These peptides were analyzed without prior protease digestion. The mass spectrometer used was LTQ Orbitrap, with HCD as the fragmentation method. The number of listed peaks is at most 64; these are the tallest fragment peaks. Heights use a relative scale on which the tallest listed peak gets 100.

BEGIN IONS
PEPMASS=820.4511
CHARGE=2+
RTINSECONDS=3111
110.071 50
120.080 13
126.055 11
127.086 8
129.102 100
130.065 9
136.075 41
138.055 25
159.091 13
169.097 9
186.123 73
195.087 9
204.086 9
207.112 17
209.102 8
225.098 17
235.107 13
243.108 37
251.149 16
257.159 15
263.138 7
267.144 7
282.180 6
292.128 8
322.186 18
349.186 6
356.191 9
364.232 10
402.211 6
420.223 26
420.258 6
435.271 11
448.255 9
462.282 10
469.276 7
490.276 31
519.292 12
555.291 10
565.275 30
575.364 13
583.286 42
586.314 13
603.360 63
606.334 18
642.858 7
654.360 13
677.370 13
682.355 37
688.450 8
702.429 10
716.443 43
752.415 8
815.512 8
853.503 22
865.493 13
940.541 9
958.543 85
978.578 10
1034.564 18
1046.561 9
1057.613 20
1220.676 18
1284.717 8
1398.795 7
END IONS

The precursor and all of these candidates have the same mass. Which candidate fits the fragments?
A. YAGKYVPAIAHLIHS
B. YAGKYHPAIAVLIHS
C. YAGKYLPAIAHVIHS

The answer is A. Totals of matched b and y ions: 17 for A, 12 for B and 10 for C.

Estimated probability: 99%
Fragment ions: y9+ at 958.543; internal GK at 186.123; internal PAIAHL at 603.360; Imm-H at 110.071; b5+ at 583.286; Imm-Y at 136.075; y2+ at 243.108; b6+ at 682.355; internal PAIAH at 490.276; b5-H2O+ at 565.275; b4+ at 420.223; y10+ at 1057.613; y5+ at 606.334; internal IAH at 322.186; y11+ at 1220.676; b10+ at 1034.564; a2+ at 207.112; y2-H2O+ at 225.098; internal HL at 251.149; internal AGK at 257.159; b2+ at 235.107; y6+ at 677.370; a6+ at 654.360; b11++ at 586.314; internal IAHL at 435.271; a5+ at 555.291; internal HLI at 364.232; internal PA at 169.097; y3+ at 356.191; internal GKYV at 448.255; y9-H2O+ at 940.541; internal AH at 209.102; b12+ at 1284.717; b3+ at 292.128; internal YV at 263.138; b12++ at 642.858; y4+ at 469.276; b4-H2O+ at 402.211; internal GKY at 349.186; internal PAI at 282.180